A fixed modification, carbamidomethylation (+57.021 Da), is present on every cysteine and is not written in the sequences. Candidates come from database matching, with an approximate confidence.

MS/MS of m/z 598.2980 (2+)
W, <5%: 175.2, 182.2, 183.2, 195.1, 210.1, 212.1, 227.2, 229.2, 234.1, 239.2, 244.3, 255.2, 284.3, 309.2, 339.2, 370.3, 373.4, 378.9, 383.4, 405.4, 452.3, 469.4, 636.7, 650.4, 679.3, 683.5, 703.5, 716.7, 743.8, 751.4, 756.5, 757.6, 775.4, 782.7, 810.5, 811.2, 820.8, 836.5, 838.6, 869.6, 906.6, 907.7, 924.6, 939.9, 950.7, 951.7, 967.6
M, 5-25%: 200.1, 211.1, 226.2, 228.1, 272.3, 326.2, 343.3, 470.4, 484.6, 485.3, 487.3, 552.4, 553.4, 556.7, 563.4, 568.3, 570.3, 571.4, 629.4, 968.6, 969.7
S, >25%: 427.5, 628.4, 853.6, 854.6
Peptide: (+42.01)-CPSQLQPAPR
Assignment confidence: tentative
Measured neutral mass: 1194.581 Da
Fragment ions:
ion	m/z
y_3 +APR	343.3
y_5 +QP	568.3
y_7++ +QL	405.4
b_5	628.4
b_6 +Q	756.5
b_7 +P	853.6
y_2-NH3	255.2
y_3-NH3	326.2
a_4	487.3
b_5 isotope	629.4
b_7 isotope	854.6

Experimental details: Sampled organism(s): Homo sapiens. Sample details: strain: MDA-MB-231; material: cells; extract: avidin pulldown of biotinylated proteins. The digesting enzyme was trypsin. Run on LTQ Orbitrap Velos. Fragments were measured at unit resolution, so match them within 0.5 m/z.